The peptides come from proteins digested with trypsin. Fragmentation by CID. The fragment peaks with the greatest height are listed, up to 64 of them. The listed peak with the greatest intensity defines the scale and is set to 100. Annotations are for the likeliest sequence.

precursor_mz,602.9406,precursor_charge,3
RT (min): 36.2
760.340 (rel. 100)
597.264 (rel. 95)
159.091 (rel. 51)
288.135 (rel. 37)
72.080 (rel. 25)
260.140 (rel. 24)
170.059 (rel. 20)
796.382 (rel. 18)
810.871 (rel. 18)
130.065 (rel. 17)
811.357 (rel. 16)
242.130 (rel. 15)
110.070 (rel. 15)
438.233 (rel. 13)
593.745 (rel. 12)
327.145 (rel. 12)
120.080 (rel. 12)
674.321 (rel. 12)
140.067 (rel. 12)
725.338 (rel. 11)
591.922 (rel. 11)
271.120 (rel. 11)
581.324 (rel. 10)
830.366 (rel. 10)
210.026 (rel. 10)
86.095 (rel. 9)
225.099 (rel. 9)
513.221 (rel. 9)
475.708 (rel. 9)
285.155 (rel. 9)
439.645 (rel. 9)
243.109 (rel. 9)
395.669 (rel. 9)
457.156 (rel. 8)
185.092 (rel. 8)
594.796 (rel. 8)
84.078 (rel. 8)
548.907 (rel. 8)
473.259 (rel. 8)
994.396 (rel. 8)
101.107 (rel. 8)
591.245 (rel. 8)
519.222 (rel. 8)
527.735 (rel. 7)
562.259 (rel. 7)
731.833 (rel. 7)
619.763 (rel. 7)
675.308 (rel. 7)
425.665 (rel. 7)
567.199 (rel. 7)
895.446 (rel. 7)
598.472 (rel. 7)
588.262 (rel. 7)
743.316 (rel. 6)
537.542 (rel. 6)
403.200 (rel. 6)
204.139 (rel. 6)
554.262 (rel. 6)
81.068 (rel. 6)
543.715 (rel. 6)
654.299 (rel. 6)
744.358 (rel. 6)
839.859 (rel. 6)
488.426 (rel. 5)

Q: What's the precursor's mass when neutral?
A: From (m/z − 1.00728) × 3 we get 1805.800 Da.

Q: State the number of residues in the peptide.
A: Residues: 18.

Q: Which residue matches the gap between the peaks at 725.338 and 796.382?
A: The gap comes to 71.044. The residue that fits is alanine (A), residue mass 71.037.

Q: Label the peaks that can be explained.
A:
72.080 → V immonium
101.107 → K immonium
110.070 → H immonium
120.080 → F immonium
159.091 → W immonium
225.099 → internal SH
260.140 → a2
285.155 → internal NVA
288.135 → b2
327.145 → b3-H2O
438.233 → y4
597.264 → parent-NH3 3+
654.299 → y6
674.321 → y14 2+
725.338 → y7
731.833 → y15 2+
760.340 → y16 2+
796.382 → y8
810.871 → y17 2+
895.446 → y9
994.396 → b10-NH3

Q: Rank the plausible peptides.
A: WTGN[Deamidated]GGSHNVAATDGSFK 95%

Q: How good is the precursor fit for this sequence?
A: By calculation the m/z is 602.9396, which means an error of +1.7 ppm.

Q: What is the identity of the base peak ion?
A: Ion: y16 2+. m/z: 760.340. Corresponds to the last 16 residues (GNGGSHNVAATDGSFK), charge 2+.

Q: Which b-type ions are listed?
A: b2.

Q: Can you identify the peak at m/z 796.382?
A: m/z 796.382 = y8; the last 8 residues (AATDGSFK), charge 1+.